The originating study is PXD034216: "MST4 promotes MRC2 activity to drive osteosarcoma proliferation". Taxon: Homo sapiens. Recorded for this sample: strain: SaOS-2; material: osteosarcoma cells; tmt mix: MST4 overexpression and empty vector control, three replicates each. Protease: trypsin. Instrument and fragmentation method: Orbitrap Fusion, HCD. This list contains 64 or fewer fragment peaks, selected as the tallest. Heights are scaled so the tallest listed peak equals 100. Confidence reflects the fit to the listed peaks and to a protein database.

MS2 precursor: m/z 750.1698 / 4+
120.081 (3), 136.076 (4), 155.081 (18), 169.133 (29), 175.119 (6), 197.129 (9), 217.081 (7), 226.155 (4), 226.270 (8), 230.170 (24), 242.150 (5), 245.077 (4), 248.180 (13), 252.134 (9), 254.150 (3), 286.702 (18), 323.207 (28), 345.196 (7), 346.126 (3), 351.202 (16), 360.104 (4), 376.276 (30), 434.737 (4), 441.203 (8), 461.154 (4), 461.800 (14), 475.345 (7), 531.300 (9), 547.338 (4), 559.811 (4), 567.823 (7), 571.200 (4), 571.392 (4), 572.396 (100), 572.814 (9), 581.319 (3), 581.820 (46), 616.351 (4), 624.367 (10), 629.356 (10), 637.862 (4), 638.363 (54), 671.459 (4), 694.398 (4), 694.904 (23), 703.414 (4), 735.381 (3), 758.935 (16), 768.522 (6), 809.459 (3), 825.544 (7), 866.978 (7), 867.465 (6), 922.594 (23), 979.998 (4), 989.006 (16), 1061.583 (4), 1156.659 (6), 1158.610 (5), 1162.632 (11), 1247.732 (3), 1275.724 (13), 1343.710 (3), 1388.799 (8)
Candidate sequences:
1. (tmt)-K(tmt)ESEETIIQTDEDVPGPVPVK(tmt) [near certain, 99%]
Formula: C124[13C]12H224N27[15N]3O44; Theoretical neutral mass: 2996.6526 Da; Error: -0.8 ppm; Explained intensity: 80%; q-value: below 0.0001; Protein: Receptor-type tyrosine-protein phosphatase kappa (PTPRK, Q15262); Position in protein: 476-496; Measured neutral mass: 2996.650 Da
Matched peaks: 155.081 internal PG, 169.133 internal VP-CO, 197.129 internal VP, 217.081 internal ES, 230.170 intact tag, 242.150 internal IQ, 245.077 internal DE, 252.134 internal PGP, 254.150 internal VPG, 286.702 y3++, 346.126 internal ESE, 351.202 internal VPGP, 360.104 internal DED, 376.276 y1, 461.154 internal TDED, 461.800 y7++, 475.345 y2, 531.300 b5++, 572.396 y3, 572.814 b6-H2O++, 581.820 b6++, 624.367 y10-H2O++, 629.356 b7-H2O++, 638.363 b7++, 671.459 y4, 694.904 b8++, 758.935 b9++, 768.522 y5, 809.459 b10++, 825.544 y6, 866.978 b11++, 922.594 y7, 979.998 b13-H2O++, 989.006 b13++, 1061.583 b5, 1162.632 b6, 1247.732 y10-H2O, 1275.724 b7, 1388.799 b8